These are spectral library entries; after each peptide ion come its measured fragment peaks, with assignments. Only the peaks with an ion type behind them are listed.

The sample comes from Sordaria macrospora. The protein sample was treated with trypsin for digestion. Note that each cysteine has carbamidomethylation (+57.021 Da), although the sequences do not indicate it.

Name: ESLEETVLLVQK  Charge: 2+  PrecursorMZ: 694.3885
102.054 25 a1
129.102 10 y1-H2O
130.086 12 y1-NH3
147.113 19 y1
173.129 16 int. SL-CO
189.087 18 a2
199.071 41 b2-H2O
201.124 11 int. SL
215.139 17 int. LE-CO
217.082 28 b2
227.175 5 int. LL
228.135 10 int. VQ
241.081 10 int. EE-H2O
243.134 44 int. LE
257.162 26 y2-H2O
258.145 36 y2-NH3
259.093 18 int. EE
275.171 45 y2
312.154 54 b3-H2O
314.206 8 int. TVL
326.244 11 int. VLL
330.165 23 b3
342.131 16 int. EET-H2O
360.141 5 int. EET
372.176 9 int. LEE
374.239 66 y3
427.291 11 int. TVLL
441.198 28 b4-H2O
443.251 10 int. ETVL
459.210 14 b4
487.325 61 y4
600.407 67 y5
671.286 13 b6-H2O
685.380 6 precursor-H2O^2+
699.477 55 y6
800.522 94 y7
911.556 23 y8-H2O
929.567 100 y8
1040.594 21 y9-H2O
1058.609 74 y9
1171.694 11 y10
Match probability: 0.99